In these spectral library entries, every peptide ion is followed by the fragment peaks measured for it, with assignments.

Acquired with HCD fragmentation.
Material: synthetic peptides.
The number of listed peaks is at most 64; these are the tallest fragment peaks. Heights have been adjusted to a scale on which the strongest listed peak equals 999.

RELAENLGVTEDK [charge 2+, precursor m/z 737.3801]
(129.1024, 588) <y1-18>
(130.0865, 282) <y1-17>
(136.0751, 84)
(147.1129, 487) <y1>
(175.1184, 274)
(201.1231, 116) <int. VT>
(226.1185, 158)
(229.1169, 140)
(231.0965, 82) <int. TE>
(240.1342, 124)
(244.1287, 169) <y2-18>
(262.1396, 999) <y2>
(346.1249, 162) <int. TED>
(373.1702, 305) <y3-18>
(391.1835, 203) <y3>
(399.2346, 81) <b3>
(413.7241, 82) <b7^2>
(433.7249, 75) <b8-17^2>
(442.2327, 106) <b8^2>
(470.2714, 96) <b4>
(492.2300, 855) <y4>
(524.7731, 83)
(533.2846, 87) <b10-18^2>
(542.2968, 103) <b10^2>
(542.7908, 93)
(564.0955, 73)
(567.3110, 74)
(569.3113, 91)
(599.3151, 290) <b5>
(648.3146, 189) <y6>
(673.3696, 133)
(696.3262, 88) <b6-17>
(708.8812, 134)
(709.3741, 109)
(713.3577, 424) <b6>
(719.3723, 109)
(719.8602, 90)
(727.8649, 93)
(728.3762, 426) <precursor-18^2>
(728.8777, 757)
(729.3663, 249)
(761.4053, 123) <y7>
(798.4457, 315) <a7>
(826.4346, 334) <b7>
(862.4681, 96)
(866.4396, 103) <b8-17>
(883.4634, 812) <b8>
(899.4750, 106)
(954.5427, 668) <a9>
(965.5225, 77)
(982.5352, 705) <b9>
(982.7733, 71)
(1019.5417, 74)
(1039.5690, 90)
(1055.5844, 158) <a10>
(1058.5487, 94)
(1065.5667, 119) <b10-18>
(1083.5839, 368) <b10>
(1116.5900, 195)
(1184.6407, 230)
(1212.6194, 472) <b11>
(1300.7084, 170)
(1327.6462, 548) <b12>
(1345.6648, 89)
P(correct): 99%

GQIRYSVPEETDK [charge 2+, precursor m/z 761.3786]
(129.1024, 137) <y1-18>
(130.0858, 64) <y1-17>
(147.1130, 257) <y1>
(186.0861, 57) <b2>
(226.1179, 44)
(227.1022, 55) <int. PE>
(239.2035, 34)
(262.1393, 245) <y2>
(310.8013, 33)
(345.1765, 43) <y3-18>
(350.1747, 32)
(355.1603, 51)
(356.1461, 61) <int. PEE>
(363.1869, 296) <y3>
(382.5084, 33)
(416.2238, 44)
(424.1812, 55)
(425.1682, 32)
(452.1784, 34)
(455.2728, 65) <b4>
(457.1878, 34)
(470.1876, 71)
(474.2202, 66) <y4-18>
(492.2264, 216) <y4>
(497.3575, 33)
(507.5975, 39)
(536.8350, 32)
(572.2158, 158) <int. PEETD>
(615.2356, 36)
(633.2475, 129)
(641.8361, 40)
(668.8361, 43) <y11^2>
(686.3181, 43)
(688.3367, 33) <b12^2>
(700.3157, 88) <y6-18>
(705.3625, 50) <b6>
(712.8251, 33)
(718.3250, 741) <y6>
(721.3527, 34)
(721.8674, 66)
(729.8643, 105)
(732.8458, 49)
(733.8184, 146)
(739.3687, 59)
(743.3514, 109)
(743.8655, 56)
(751.8404, 72)
(752.3751, 537) <precursor-18^2>
(753.3654, 73)
(776.4403, 199) <a7>
(804.4363, 999) <b7>
(818.4154, 34)
(891.9467, 33)
(901.4799, 57) <b8>
(1030.5292, 275) <b9>
(1067.4969, 55) <y9>
(1159.5692, 346) <b10>
(1160.5869, 96)
(1232.6243, 80) <a11>
(1260.6222, 195) <b11>
(1309.2543, 34)
(1335.6252, 40)
(1375.6517, 315) <b12>
(1393.6732, 73)
P(correct): 99%

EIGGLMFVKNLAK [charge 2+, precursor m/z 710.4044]
(129.0659, 39)
(129.1023, 161) <y1-18>
(130.0863, 97) <y1-17>
(133.0607, 36)
(147.1128, 190) <y1>
(197.1283, 169)
(200.1390, 61) <y2-18>
(215.1388, 999) <a2>
(218.1498, 174) <y2>
(225.1230, 147) <b2-18>
(228.1341, 150) <int. NL>
(243.1332, 125) <b2>
(254.1494, 33)
(279.1160, 31) <int. MF>
(282.1446, 157) <b3-18>
(299.1714, 29) <int. NLA>
(311.1660, 65)
(313.2229, 34) <y3-18>
(331.2328, 60) <y3>
(339.1656, 263) <b4-18>
(357.1765, 158) <b4>
(359.1746, 49) <int. GGLM>
(410.2532, 44) <y7^2>
(424.2553, 158)
(425.2511, 32)
(427.2663, 57) <y4-18>
(442.2663, 97) <a5>
(445.2765, 194) <y4>
(452.2498, 253) <b5-18>
(470.2624, 60) <b5>
(475.7778, 116) <y8^2>
(489.2842, 32) <int. FVKN>
(506.2387, 54)
(526.3345, 35)
(532.3210, 47) <y9^2>
(556.3541, 31)
(560.8306, 70) <y10^2>
(573.3743, 255) <y5>
(577.3142, 36)
(583.2902, 111) <b6-18>
(589.3416, 377) <y11^2>
(602.3782, 41)
(605.3094, 63)
(620.3204, 39)
(645.8836, 103) <y12^2>
(672.4410, 230) <y6>
(673.4277, 73)
(692.8896, 36)
(701.3994, 310) <precursor-18^2>
(730.3583, 47) <b7-18>
(733.4070, 68)
(804.4441, 44)
(819.5090, 415) <y7>
(829.4307, 47) <b8-18>
(847.4462, 62) <b8>
(950.5490, 417) <y8>
(960.5319, 69)
(1031.5692, 54)
(1063.6350, 70) <y9>
(1071.5667, 57) <b10-18>
(1089.5691, 32) <b10>
(1120.6550, 59) <y10>
(1160.6461, 28) <y11-17>
(1177.6760, 405) <y11>
P(correct): 99%

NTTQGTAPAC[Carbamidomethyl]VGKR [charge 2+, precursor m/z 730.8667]
(143.0820, 41)
(171.0767, 27)
(175.1196, 98) <y1>
(185.0929, 32)
(188.1033, 126) <a2>
(198.0880, 40) <b2-18>
(212.1033, 40) <int. TQ-18>
(216.0978, 319) <b2>
(230.1132, 93) <int. TQ>
(237.0983, 27)
(269.1253, 37) <int. TQG-18>
(281.1245, 74)
(287.1350, 40) <int. TQG>
(299.1340, 145) <b3-18>
(316.1632, 25)
(317.1450, 38) <b3>
(334.1728, 42)
(360.2348, 101) <y3>
(370.1727, 41)
(388.1806, 29) <int. TTQG>
(394.2166, 56) <y7^2>
(410.1687, 31)
(427.1925, 59) <b4-18>
(428.1874, 35)
(445.2090, 32) <b4>
(459.3048, 42) <y4>
(508.7729, 26) <y10^2>
(563.7922, 77) <y11-18^2>
(564.2872, 85) <y11-17^2>
(568.2432, 34)
(572.7999, 67) <y11^2>
(585.2685, 30) <b6-18>
(596.7959, 66)
(603.2725, 29) <b6>
(613.3115, 32) <int. PAC[Carbamidomethyl]VGK>
(614.3178, 61) <y12-18^2>
(619.3329, 62) <y5>
(621.2590, 26)
(623.3234, 134) <y12^2>
(638.2894, 27)
(639.2787, 58)
(656.3107, 47)
(657.2950, 27)
(673.8444, 32) <y13^2>
(674.3336, 32)
(690.3710, 70) <y6>
(699.3480, 57)
(712.8550, 46)
(713.3522, 51)
(721.8607, 78) <precursor-18^2>
(722.3598, 153) <precursor-17^2>
(770.4031, 33) <y7-17>
(787.4244, 999) <y7>
(858.4628, 404) <y8>
(942.4704, 58) <y9-17>
(959.5082, 237) <y9>
(998.5172, 66) <y10-18>
(999.5071, 53) <y10-17>
(1016.5302, 825) <y10>
(1126.5712, 41) <y11-18>
(1127.5757, 86) <y11-17>
(1128.5618, 43)
(1144.5907, 300) <y11>
(1245.6304, 137) <y12>
P(correct): 99%

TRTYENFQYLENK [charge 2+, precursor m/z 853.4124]
(129.1023, 390) <y1-18>
(130.0864, 68) <y1-17>
(136.0757, 190) <imm(Y)>
(147.1129, 251) <y1>
(226.1186, 182)
(241.1294, 79) <b2-17>
(243.1421, 64)
(244.1289, 250) <y2-17>
(249.1600, 53) <int. YL-28>
(258.1558, 74) <b2>
(261.1556, 999) <y2>
(277.1545, 57) <int. YL>
(337.1518, 54)
(355.1622, 77)
(372.1874, 295) <y3-18>
(373.1731, 72) <y3-17>
(390.1980, 382) <y3>
(406.1978, 43) <int. YLE>
(456.7148, 84) <b7^2>
(465.2281, 70)
(486.2564, 61) <y4-17>
(503.2824, 352) <y4>
(512.2308, 63) <b8-17^2>
(520.7438, 135) <b8^2>
(521.2385, 113)
(522.2646, 54) <b4>
(579.7618, 49)
(588.2789, 46)
(593.2559, 45)
(593.7642, 100) <b9-17^2>
(602.2720, 183) <b9^2>
(649.3221, 59) <y5-17>
(650.3102, 54) <b10-17^2>
(651.3109, 198) <b5>
(659.3223, 62)
(666.3446, 273) <y5>
(723.3379, 60) <b11^2>
(765.3522, 130) <b6>
(777.3853, 62)
(794.4011, 78) <y6>
(831.4025, 171)
(835.3907, 53)
(835.8954, 97)
(836.3810, 100)
(844.4070, 353) <precursor-18^2>
(844.9032, 918) <precursor-17^2>
(884.4265, 75) <a7>
(912.4166, 245) <b7>
(941.4733, 58) <y7>
(1012.4844, 66) <a8>
(1040.4797, 694) <b8>
(1055.5151, 121) <y8>
(1175.5487, 145) <a9>
(1186.5223, 46) <b9-17>
(1203.5430, 566) <b9>
(1288.6321, 170) <a10>
(1316.6262, 539) <b10>
(1318.6146, 98)
(1417.6727, 112) <a11>
(1445.6729, 741) <b11>
(1559.7292, 160)
(1560.7081, 296)
(1561.6895, 145)
(1577.7321, 86)
P(correct): 99%

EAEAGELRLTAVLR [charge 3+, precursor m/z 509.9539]
(110.0715, 30)
(112.0870, 35) <imm(R-17)>
(115.0868, 24)
(120.0810, 63)
(129.1024, 72)
(130.0500, 83)
(136.0757, 46)
(147.1130, 32)
(155.0816, 459)
(157.1334, 36)
(158.0923, 68) <y1-17>
(159.0921, 37)
(173.0921, 306) <a2>
(175.1190, 378) <y1>
(183.0764, 383) <b2-18>
(185.1286, 30)
(187.0714, 80) <int. GE>
(199.1801, 28)
(201.0869, 176) <b2>
(215.1385, 24) <int. LT>
(253.1655, 65)
(258.1082, 52) <int. EAG>
(271.1760, 84) <y2-17>
(284.1243, 67)
(288.2028, 68) <y2>
(312.1187, 238) <b3-18>
(337.1492, 33)
(369.1379, 25)
(383.1555, 27) <b4-18>
(387.2717, 69) <y3>
(406.2626, 24) <y7-17^2>
(414.7741, 93) <y7^2>
(456.2584, 48) <int. GELR>
(458.3091, 146) <y4>
(462.8075, 26) <y8-17^2>
(471.3164, 656) <y8^2>
(482.3091, 25)
(526.8326, 34) <y9-18^2>
(527.3005, 24)
(535.8379, 122) <y9^2>
(546.8316, 30)
(555.3472, 70) <y10-18^2>
(559.3568, 181) <y5>
(564.3483, 999) <y10^2>
(590.8612, 32) <y11-18^2>
(591.3568, 39) <y11-17^2>
(594.3463, 38)
(599.8672, 950) <y11^2>
(635.3767, 64)
(638.3232, 33)
(651.8628, 29)
(654.4318, 34) <y6-18>
(655.3821, 289) <y12-18^2>
(664.3888, 462) <y12^2>
(672.4408, 194) <y6>
(699.9039, 175) <y13^2>
(741.4250, 41)
(811.5162, 78) <y7-17>
(812.4913, 62)
(840.4981, 51)
(911.5306, 46)
(924.6121, 46)
(925.5966, 34)
(953.5817, 30)
P(correct): 99%